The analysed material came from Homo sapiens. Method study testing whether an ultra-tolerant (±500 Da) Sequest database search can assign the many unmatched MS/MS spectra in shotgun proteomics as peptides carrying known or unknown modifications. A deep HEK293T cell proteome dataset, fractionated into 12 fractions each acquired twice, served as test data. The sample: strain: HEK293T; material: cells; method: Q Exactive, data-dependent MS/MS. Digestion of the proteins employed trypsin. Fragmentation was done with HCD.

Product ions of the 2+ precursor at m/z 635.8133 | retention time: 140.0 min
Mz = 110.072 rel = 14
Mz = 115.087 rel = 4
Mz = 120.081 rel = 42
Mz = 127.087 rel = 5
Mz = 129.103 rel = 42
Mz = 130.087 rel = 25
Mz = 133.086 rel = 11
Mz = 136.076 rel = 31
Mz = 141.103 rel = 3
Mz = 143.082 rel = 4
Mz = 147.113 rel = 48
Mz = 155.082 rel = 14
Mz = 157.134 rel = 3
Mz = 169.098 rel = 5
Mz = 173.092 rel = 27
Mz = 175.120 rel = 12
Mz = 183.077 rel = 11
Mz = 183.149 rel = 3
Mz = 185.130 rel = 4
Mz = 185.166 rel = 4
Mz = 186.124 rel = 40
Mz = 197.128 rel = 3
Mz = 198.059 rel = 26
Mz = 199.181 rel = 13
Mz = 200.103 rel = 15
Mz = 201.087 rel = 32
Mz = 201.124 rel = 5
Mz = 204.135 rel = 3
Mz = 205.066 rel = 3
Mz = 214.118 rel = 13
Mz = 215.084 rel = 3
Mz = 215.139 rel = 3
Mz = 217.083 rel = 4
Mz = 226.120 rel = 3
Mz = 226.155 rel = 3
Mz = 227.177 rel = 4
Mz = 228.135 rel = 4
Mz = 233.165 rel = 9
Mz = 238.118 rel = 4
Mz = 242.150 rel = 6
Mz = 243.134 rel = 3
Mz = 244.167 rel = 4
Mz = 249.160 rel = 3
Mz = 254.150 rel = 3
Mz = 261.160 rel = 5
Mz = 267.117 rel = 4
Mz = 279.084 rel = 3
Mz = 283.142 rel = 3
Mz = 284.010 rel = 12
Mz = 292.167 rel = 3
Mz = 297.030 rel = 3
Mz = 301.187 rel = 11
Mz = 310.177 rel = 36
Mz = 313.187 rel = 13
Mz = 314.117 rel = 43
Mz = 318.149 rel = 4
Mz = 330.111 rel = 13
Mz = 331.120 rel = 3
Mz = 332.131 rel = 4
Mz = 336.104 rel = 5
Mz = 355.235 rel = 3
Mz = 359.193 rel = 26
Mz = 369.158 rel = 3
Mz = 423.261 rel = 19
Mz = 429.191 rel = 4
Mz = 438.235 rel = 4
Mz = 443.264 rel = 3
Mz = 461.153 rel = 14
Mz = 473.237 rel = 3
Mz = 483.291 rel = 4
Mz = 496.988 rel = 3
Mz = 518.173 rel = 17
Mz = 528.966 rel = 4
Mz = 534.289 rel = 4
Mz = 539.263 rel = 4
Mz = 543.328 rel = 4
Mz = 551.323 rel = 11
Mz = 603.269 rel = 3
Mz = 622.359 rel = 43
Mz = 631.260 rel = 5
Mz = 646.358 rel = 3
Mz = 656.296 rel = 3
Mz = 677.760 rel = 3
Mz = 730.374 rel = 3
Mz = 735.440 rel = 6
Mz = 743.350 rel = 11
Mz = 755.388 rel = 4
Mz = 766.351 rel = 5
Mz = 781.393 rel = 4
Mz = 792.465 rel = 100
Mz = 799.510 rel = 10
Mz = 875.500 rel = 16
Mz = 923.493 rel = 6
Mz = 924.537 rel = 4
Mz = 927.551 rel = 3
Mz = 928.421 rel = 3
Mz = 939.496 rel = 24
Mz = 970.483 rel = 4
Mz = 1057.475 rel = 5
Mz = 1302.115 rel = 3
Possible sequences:
1) EAMM(ox)GLAQIYK | 50%
2) EAMM(ox)GLAQLYK | 50%
The sequence fits with Ile and with Leu.
Matched peaks (top candidate): 792.465 = y7; 147.113 = y1; 622.359 = y5; 314.117 = b3-H2O; 129.103 = y1-H2O; 310.177 = y2; 201.087 = b2; 136.076 = immonium Y; 173.092 = a2; 130.087 = y1-NH3; 939.496 = y8; 423.261 = y3; 518.173 = b5-H2O; 875.500 = y8-CH4SO; 200.103 = internal-AQ; 461.153 = b4-H2O; 313.187 = internal-LAQ; 183.077 = b2-H2O; 551.323 = y4; 242.150 = internal-QI; 735.440 = y6; 631.260 = b6-H2O; 336.104 = internal-MM(ox)G; 534.289 = y4-NH3; 332.131 = b3; 318.149 = internal-M(ox)GL; 185.130 = internal-LA; 279.084 = internal-MM(ox); 157.134 = internal-LA-CO; 292.167 = y2-H2O; 205.066 = internal-M(ox)G